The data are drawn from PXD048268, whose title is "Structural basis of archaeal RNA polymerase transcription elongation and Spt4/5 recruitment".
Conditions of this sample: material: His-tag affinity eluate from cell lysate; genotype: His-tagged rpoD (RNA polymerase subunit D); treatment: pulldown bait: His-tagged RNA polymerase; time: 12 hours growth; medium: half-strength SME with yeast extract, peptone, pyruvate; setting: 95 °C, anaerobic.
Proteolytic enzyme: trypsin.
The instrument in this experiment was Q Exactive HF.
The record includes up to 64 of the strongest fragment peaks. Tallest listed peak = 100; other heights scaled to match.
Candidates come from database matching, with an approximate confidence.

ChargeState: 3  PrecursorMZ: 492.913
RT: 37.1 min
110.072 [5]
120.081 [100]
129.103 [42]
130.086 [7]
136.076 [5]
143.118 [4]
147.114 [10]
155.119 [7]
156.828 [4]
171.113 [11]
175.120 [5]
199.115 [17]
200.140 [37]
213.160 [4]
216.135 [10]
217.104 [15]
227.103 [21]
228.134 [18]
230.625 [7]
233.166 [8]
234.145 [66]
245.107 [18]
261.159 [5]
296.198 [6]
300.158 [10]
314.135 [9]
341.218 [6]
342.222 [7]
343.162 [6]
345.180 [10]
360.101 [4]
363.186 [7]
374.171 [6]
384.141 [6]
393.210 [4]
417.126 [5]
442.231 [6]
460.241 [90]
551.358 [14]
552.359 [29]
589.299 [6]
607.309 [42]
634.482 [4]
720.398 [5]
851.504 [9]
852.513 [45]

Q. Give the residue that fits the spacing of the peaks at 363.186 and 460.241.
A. A gap of 97.055 fits proline (P), residue mass 97.053.

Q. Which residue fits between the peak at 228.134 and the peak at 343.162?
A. Gap: 115.028 | Match: aspartate (D) | Residue mass: 115.027

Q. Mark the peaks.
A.
| m/z | ion |
|---|---|
| 120.081 | Imm-F |
| 460.241 | y(4) |
| 234.145 | y(2) |
| 607.309 | y(5) |
| 129.103 | y(1)-H2O |
| 200.140 | a(2) |
| 227.103 | internal PE |
| 228.134 | b(2) |
| 171.113 | internal GL |
| 147.114 | y(1) |
| 345.180 | y(3)-H2O |
| 216.135 | y(2)-H2O |
| 314.135 | internal PES |
| 233.166 | internal IF-CO |
| 363.186 | y(3) |
| 230.625 | y(4)^2+ |
| 130.086 | y(1)-NH3 |
| 442.231 | y(4)-H2O |
| 343.162 | b(3) |
| 374.171 | internal FPE |
| 589.299 | y(5)-H2O |
| 261.159 | internal IF |
| 720.398 | y(6) |
| 417.126 | internal DEDG |
| 143.118 | internal GL-CO |

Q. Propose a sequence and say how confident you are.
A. NLDEDGLIFPESK (99%)

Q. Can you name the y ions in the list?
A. y1, y2, y3, y4, y5 and y6.

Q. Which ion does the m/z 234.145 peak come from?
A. The ion observed at m/z 234.145 is y(2). It represents the last 2 residues (SK), charge 1+.

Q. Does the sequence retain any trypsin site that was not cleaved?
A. Zero.

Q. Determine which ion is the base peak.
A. m/z 120.081 represents Imm-F, namely the immonium ion of phenylalanine.